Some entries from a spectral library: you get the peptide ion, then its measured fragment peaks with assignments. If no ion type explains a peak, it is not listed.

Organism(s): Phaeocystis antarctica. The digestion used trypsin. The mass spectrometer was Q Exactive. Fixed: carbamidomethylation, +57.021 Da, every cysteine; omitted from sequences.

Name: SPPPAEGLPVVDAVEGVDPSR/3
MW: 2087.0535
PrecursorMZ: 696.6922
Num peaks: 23
169.133 11 int PV-CO
175.119 27 y1
187.071 8 int EG
187.108 7 int VD-CO
197.128 8 int PV
215.102 16 int VD
286.139 10 int VDA
342.176 8 y3-NH3
359.203 100 y3
411.223 31 int PVVD
474.228 14 y4
492.245 7 int PPPAE
565.295 12 int PPAEGL
630.321 45 y6
731.374 8 b8-H2O
741.353 7 y7-H2O
749.382 56 b8
759.359 36 y7
858.427 17 y8
929.454 7 y9
945.500 29 b10
1159.587 11 b12
1230.631 9 b13
Probability: 99%

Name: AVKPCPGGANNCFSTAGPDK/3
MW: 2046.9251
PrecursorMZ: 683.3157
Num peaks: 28
143.118 31 a2
147.112 19 y1
155.081 12 int PG
171.112 12 b2
213.086 9 int PD
230.095 19 int PC-CO
258.090 37 int PC
262.139 8 y2
270.108 10 int GPD
283.139 10 int PGGA
341.180 9 y3-H2O
359.192 36 y3
386.186 13 int KPC
397.183 12 int PGGAN
416.213 78 y4
487.252 37 y5
511.224 15 int PGGANN
540.228 10 y10-NH3^2
556.288 13 b5
588.297 40 y6
675.329 100 y7
767.382 9 b8
822.399 73 y8
838.417 12 b9
930.901 9 y18-NH3^2
952.464 9 b10
982.430 25 y9
1096.473 14 y10
Probability: 99%

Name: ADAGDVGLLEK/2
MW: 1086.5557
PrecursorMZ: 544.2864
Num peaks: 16
84.081 18 K-NH3 immonium
86.097 100 L/I immonium
101.071 18 int AG-CO
129.066 5 int AG
129.102 20 y1-H2O
130.086 5 y1-NH3
147.113 20 y1
159.076 52 a2
187.072 54 b2
244.093 13 int DAG
258.145 11 y2-H2O
276.156 10 y2
389.240 16 y3
559.346 20 y5
658.415 12 y6
830.458 17 y8
Probability: 99%

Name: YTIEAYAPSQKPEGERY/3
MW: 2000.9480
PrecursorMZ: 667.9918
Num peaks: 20
187.144 24 int TI-CO
201.087 21 int EA
207.113 20 int AY-CO
215.140 26 int TI
235.108 26 int AY
237.123 44 a2
243.133 27 int IE
247.108 34 b2-H2O
265.118 27 b2
314.172 21 int IEA
360.194 17 b3-H2O
524.246 21 y4
587.280 18 y10-NH3^2
595.795 64 y10^2
631.312 31 y11^2
748.358 23 y13^2
750.341 100 y6
812.887 23 y14^2
878.432 21 y7
1190.578 96 y10
Probability: 99%

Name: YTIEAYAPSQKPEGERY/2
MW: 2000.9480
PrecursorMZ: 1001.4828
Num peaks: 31
187.144 4 int TI-CO
215.139 8 int TI
237.123 9 a2
243.134 8 int IE
247.108 15 b2-H2O
265.119 16 b2
313.150 3 int PSQ
314.170 8 int IEA
360.191 15 b3-H2O
364.151 4 int EAY
415.219 4 int TIEA
435.189 3 int EAYA
441.245 10 int PSQK
507.247 4 b4
524.244 13 y4
560.272 10 b5-H2O
578.282 8 b5
587.285 3 y10-NH3^2
595.794 11 y10^2
631.310 9 y11^2
748.358 4 y13^2
750.341 36 y6
794.378 3 b7-H2O
869.430 4 y15^2
878.437 4 y7
1006.493 3 y8
1173.554 4 y10-NH3
1190.582 100 y10
1261.615 49 y11
1424.681 32 y12
1495.728 22 y13
Probability: 99%